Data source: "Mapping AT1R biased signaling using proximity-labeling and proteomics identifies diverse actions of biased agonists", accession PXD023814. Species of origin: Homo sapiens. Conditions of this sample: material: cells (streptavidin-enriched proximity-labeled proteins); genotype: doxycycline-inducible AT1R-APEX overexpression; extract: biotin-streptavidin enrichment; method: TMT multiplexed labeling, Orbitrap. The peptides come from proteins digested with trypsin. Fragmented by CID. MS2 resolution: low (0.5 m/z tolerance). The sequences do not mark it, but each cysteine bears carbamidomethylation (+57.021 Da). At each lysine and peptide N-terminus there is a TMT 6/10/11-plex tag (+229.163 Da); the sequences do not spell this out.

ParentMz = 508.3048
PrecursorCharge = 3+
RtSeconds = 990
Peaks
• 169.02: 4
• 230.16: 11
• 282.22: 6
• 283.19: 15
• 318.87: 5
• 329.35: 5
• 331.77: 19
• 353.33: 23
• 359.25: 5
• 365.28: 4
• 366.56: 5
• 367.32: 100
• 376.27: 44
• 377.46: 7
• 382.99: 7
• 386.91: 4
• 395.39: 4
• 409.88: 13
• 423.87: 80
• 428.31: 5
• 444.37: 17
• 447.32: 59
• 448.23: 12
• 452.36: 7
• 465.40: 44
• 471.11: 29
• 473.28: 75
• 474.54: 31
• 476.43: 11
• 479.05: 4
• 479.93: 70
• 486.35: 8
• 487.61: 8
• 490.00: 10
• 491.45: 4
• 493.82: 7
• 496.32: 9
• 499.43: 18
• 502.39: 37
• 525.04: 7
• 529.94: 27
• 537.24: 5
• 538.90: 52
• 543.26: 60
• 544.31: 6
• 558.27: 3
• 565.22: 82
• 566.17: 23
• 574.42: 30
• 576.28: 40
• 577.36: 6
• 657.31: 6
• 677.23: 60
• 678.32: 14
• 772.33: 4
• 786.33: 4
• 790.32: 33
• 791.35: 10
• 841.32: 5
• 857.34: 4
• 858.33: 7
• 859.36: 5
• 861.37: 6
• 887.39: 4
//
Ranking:
1. TPHPALTEAK - confident, 99%
PTMs: only the fixed ones
Elemental formula: C63[13C]8H117N15[15N]2O19
Monoisotopic mass: 1521.8921 Da
Matched intensity: 69%
Cleavages seen: 8 of 9
Source protein: Beta-galactosidase (lacZ, P00722)
Residues: 613-622
Organism: Escherichia coli
Peaks accounted for: [(367.32, "b5++"), (565.22, "b3"), (423.87, "b6++"), (479.93, "y7++"), (677.23, "y4"), (447.32, "y2"), (538.90, "b8++"), (376.27, "y1"), (465.40, "b7-H2O++"), (576.28, "y3"), (502.39, "precursor-H2O+++"), (790.32, "y5"), (474.54, "b7++"), (574.42, "b9++"), (529.94, "b8-H2O++"), (566.17, "b3 13C"), (331.77, "b4++"), (283.19, "b3++"), (678.32, "y4 13C"), (448.23, "y2 13C"), (791.35, "y5 13C"), (377.46, "y1 13C"), (861.37, "y6"), (577.36, "y3 13C"), (537.24, "a3"), (428.31, "b2"), (558.27, "y3-H2O")]